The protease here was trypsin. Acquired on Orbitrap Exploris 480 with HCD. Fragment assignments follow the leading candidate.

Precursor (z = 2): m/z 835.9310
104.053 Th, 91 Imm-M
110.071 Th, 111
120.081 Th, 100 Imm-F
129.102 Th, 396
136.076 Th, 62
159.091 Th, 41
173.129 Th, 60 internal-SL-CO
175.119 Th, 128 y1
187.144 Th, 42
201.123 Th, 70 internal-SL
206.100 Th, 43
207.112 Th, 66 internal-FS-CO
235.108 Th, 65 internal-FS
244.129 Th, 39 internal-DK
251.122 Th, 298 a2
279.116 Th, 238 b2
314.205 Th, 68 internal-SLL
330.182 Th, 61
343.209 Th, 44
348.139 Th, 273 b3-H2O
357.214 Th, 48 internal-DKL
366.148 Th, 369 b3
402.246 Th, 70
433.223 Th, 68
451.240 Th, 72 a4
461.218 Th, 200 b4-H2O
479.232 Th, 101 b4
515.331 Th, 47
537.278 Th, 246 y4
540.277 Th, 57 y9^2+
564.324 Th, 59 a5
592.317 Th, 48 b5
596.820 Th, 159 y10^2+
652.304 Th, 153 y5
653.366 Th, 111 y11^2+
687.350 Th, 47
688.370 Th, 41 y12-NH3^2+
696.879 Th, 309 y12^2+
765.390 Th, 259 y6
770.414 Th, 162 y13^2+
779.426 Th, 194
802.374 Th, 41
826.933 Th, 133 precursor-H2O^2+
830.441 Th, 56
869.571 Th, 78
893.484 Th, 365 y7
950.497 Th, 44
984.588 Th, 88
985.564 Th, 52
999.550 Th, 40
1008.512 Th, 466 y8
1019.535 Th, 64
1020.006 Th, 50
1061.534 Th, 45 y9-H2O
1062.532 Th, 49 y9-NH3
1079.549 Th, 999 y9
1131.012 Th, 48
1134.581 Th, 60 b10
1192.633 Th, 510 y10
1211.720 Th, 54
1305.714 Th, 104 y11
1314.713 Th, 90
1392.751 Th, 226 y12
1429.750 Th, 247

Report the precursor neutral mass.
Evaluating 2 × (m/z − 1.00728) gives 1669.847 Da.

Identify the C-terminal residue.
Arginine (R)

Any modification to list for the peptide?
Nope.

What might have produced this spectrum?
{"MFSLLADKLDNTFR": "99%"}

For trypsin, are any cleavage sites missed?
Cleavage was missed after K8, for a total of 1.

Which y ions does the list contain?
y1, y4, y5, y6, y7, y8, y9, y10, y11, y12 and y13.

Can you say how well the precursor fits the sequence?
The theoretical m/z is 835.9322, which gives an error of -1.4 ppm.

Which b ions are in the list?
b2, b3, b4, b5 and b10.